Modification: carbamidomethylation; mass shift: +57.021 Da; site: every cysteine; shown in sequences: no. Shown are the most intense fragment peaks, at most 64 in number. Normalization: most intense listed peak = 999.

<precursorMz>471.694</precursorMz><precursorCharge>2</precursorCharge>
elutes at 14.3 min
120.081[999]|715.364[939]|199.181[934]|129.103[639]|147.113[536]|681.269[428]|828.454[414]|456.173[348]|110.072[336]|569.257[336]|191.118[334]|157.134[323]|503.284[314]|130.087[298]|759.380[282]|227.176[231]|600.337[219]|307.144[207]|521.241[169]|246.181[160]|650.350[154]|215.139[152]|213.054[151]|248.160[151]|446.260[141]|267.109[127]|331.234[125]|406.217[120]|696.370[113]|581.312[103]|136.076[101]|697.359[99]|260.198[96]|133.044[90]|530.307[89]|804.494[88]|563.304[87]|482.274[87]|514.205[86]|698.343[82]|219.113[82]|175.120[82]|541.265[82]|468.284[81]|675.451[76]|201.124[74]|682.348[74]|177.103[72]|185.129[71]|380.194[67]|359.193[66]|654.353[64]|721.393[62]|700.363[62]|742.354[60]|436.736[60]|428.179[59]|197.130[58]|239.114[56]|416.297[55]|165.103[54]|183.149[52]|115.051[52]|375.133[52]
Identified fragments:
m/z 115.051: b2
m/z 120.081: immonium F
m/z 129.103: y1-H2O
m/z 130.087: y1-NH3
m/z 133.044: immonium C(cam)
m/z 147.113: y1
m/z 307.144: y2
m/z 375.133: internal-CDV
m/z 406.217: y3
m/z 521.241: y4
m/z 681.269: y5
Possible identities:
* GGFCDVCK [0.99]
Mods: only the fixed ones
Bond coverage: 6 of 7
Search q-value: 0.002
Protein: Prosaposin (psap, E7FCT1)
Position in protein: 404-411
Observed mass: 941.373 Da
Specificity: one end was not made by the enzyme
Stretches of unproven order: none

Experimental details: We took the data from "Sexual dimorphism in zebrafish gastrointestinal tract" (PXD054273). The sample was sourced from Danio rerio. Recorded for this sample: material: gastrointestinal tract. Protein digestion was performed with trypsin. Recorded with HCD fragmentation (instrument: Q Exactive HF).